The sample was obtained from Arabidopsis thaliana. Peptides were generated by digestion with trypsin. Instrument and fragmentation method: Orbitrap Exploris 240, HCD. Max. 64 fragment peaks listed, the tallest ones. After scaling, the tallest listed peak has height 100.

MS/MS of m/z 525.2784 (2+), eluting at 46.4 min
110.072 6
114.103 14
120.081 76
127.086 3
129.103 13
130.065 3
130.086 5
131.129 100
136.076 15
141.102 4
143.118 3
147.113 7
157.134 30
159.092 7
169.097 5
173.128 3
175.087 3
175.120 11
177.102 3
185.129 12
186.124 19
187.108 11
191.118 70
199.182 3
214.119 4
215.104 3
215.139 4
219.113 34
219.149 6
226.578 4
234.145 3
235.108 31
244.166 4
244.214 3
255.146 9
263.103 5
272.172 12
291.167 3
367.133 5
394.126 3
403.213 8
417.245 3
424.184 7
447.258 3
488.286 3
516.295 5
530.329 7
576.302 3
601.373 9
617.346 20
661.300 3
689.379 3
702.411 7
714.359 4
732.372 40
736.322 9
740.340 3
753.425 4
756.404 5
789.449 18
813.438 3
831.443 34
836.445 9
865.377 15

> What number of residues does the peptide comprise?
Peptide length = 9 residues.

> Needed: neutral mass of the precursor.
1048.542 Da, calculated as (m/z − 1.00728) × 2.

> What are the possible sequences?
AFVDTLMPR
Estimated probability: 99%

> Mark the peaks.
120.08 (immonium F), 191.12 (a2), 732.37 (y6), 219.11 (b2), 831.44 (y7), 617.35 (y5), 272.17 (y2), 175.12 (y1), 187.11 (int VD-CO), 255.15 (y2-NH3), 403.21 (y3), 516.30 (y4), 714.36 (y6-H2O), 215.14 (int TL), 215.10 (int VD), 813.44 (y7-H2O)

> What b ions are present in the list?
b2.

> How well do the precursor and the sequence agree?
The error is +4.5 ppm, given a calculated m/z of 525.2761.

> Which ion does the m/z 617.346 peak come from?
m/z 617.346 is labelled y5, which refers to the last 5 residues (TLMPR), charge 1+.

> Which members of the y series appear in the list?
y1, y2, y3, y4, y5, y6 and y7.